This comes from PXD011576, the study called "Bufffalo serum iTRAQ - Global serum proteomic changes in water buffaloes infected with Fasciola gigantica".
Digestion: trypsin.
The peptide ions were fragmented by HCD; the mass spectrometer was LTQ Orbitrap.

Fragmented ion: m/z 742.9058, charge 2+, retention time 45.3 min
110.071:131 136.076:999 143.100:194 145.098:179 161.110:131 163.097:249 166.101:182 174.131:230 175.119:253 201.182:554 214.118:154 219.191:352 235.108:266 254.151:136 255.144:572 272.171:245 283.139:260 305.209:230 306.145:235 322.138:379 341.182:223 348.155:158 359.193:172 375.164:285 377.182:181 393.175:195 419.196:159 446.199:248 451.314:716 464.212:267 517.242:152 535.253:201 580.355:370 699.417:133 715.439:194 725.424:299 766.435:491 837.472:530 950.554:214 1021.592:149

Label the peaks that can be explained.
136.076 Y immonium, 451.314 y1, 837.472 y4, 766.435 y3, 322.138 b3, 580.355 y2, 375.164 b4-H2O, 464.212 b5, 235.108 int(AY), 446.199 b5-H2O, 306.145 int(AYA), 305.209 whole tag, 950.554 y5, 535.253 b6, 393.175 b4, 377.182 int(AYAA), 214.118 int(AAA), 517.242 b6-H2O, 1021.592 y6

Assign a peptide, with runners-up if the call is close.
#1 SAYAAALAWEK[iTRAQ8plex] (0.99)

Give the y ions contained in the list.
y1, y2, y3, y4, y5 and y6.

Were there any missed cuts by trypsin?
Missed sites: 0.

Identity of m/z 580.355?
The annotation at m/z 580.355 is y2, which stands for the last 2 residues (EK), charge 1+.

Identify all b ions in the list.
b3, b4, b5 and b6.